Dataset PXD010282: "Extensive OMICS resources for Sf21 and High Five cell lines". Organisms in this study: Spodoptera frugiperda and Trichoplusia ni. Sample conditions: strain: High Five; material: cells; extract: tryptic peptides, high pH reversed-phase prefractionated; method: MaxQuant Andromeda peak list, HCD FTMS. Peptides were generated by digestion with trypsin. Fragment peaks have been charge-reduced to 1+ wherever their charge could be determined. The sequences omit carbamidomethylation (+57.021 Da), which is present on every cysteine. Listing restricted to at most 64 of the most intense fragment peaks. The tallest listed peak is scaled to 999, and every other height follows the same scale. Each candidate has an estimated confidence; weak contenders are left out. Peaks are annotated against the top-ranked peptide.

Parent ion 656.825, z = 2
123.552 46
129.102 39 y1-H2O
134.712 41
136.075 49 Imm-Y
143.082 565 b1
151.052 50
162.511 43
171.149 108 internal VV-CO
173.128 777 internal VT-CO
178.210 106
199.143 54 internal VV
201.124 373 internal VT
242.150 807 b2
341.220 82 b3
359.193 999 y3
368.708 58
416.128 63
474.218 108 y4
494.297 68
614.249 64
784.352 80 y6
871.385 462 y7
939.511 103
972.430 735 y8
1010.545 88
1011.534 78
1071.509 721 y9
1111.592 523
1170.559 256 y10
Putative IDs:
1. [Carbamyl]-VVVTSYFDPDK (very likely)
Mods: carbamylation on the N-terminus
Chemical formula: C60H89N13O20
Theoretical neutral mass: 1311.6347 Da
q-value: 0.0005
Measured neutral mass: 1311.635 Da
Residues whose order the peaks leave open: Y6-F7, P9-K11